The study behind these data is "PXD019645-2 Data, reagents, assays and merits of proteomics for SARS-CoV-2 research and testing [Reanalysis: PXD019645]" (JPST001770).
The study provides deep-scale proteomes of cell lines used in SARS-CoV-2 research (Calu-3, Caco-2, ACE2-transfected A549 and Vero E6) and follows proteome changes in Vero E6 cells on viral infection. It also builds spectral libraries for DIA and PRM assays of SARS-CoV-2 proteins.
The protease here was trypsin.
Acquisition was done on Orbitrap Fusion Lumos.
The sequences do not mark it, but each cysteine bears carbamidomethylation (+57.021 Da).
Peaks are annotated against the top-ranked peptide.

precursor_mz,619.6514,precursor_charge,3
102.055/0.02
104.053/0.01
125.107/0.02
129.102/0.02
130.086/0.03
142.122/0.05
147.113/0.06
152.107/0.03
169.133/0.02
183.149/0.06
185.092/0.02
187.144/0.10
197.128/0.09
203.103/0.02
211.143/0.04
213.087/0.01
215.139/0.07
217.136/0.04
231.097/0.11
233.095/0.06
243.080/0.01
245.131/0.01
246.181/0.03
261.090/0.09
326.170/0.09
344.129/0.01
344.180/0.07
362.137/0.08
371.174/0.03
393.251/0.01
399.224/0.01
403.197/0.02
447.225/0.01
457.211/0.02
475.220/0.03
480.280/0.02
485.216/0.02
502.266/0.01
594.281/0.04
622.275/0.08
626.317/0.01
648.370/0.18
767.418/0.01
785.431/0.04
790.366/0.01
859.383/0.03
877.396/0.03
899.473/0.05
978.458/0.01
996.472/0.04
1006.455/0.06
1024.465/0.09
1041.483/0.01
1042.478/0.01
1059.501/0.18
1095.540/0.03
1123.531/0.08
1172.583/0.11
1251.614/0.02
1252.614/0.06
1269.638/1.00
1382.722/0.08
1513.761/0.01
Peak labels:
| m/z | ion |
|---|---|
| 147.11 | y1 +K |
| 246.18 | y2 +V |
| 393.25 | y3 +F |
| 197.13 | y3++ |
| 480.28 | y4 +S |
| 648.37 | y6 +PA |
| 785.43 | y7 +H |
| 899.47 | y8 +N |
| 1059.50 | y9 +C |
| 1172.58 | y10 +L |
| 1269.64 | y11 +P |
| 1382.72 | y12 +I |
| 1513.76 | y13 +M |
| 215.14 | b2 +LT |
| 344.18 | b3 +E |
| 475.22 | b4 +M |
| 129.10 | y1-H2O |
| 130.09 | y1-NH3 |
| 767.42 | y7-H2O |
| 1041.48 | y9-H2O |
| 1042.48 | y9-NH3 |
| 1252.61 | y11-NH3 |
| 626.32 | y11-H2O++ |
| 326.17 | b3-H2O |
| 457.21 | b4-H2O |
| 187.14 | a2 |
| 447.23 | a4 |
| 183.15 | internal IP-CO |
| 203.10 | internal TE-CO |
| 211.14 | internal IP |
| 213.09 | internal TE-H2O |
| 217.14 | internal MI-CO |
| 231.10 | internal TE |
| 233.10 | internal EM-CO |
| 243.08 | internal EM-H2O |
| 245.13 | internal MI |
| 261.09 | internal EM |
| 344.13 | internal TEM-H2O |
| 362.14 | internal TEM |
| 371.17 | internal PLC |
| 403.20 | internal PASF |
| 485.22 | internal PLCN |
| 502.27 | internal PASFV |
| 622.28 | internal PLCNH |
| 102.06 | imm. E |
| 104.05 | imm. M |
Candidates, best first: {"LTEMIPLCNHPASFVK": 0.99}
Error: -0.0 ppm
Bonds covered: 13 of 15
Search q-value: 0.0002
Measured neutral mass: 1855.932 Da
Residues whose order the peaks leave open: L1-T2, P11-A12